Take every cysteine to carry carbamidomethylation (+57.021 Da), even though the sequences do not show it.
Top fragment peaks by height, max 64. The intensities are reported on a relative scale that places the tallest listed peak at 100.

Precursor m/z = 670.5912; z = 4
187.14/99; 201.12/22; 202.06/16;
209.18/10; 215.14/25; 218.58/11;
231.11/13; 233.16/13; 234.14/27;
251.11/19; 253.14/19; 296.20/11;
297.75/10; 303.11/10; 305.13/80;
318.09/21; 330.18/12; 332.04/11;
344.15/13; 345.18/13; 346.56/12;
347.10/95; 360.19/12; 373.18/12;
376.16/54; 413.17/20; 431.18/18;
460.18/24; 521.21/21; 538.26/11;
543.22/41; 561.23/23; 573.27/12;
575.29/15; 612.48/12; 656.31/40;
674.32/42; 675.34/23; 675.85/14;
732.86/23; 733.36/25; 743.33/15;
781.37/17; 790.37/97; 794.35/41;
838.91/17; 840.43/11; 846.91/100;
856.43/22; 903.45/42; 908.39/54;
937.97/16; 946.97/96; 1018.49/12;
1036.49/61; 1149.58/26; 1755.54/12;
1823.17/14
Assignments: 234.14: y2 +SK; 794.35: y7; 908.39: y8 +N; 1036.49: y9 +K; 1149.58: y10 +I; 575.29: y10^2+; 675.34: y12^2+ +SL; 732.86: y13^2+ +D; 790.37: y14^2+ +D; 846.91: y15^2+ +L; 903.45: y16^2+ +L; 946.97: y17^2+ +S; 215.14: b2 +TI; 561.23: b5 +CGE; 674.32: b6 +I; 345.18: y3-H2O; 1018.49: y9-H2O; 781.37: y14-H2O^2+; 937.97: y17-H2O^2+; 543.22: b5-H2O; 656.31: b6-H2O; 856.43: b8-H2O; 187.14: a2; 201.12: internal-LS; 318.09: internal-DDS; 347.10: internal-CGE; 431.18: internal-LDDS; 460.18: internal-ICGE
Top candidate: TICGEILSLLDDSLIKNSQSEESK
Estimated confidence: very high
Competing matches: nothing close
PTMs: only the fixed ones
Chemical formula: C112H191N29O44S
Calculated mass: 2678.3320 Da
Matched intensity: 68%
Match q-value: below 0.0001
Organism: Nematostella vectensis

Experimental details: Source organism: Nematostella vectensis. The protease used was trypsin. Mass spectrometer: Q Exactive. Fragmentation method: HCD.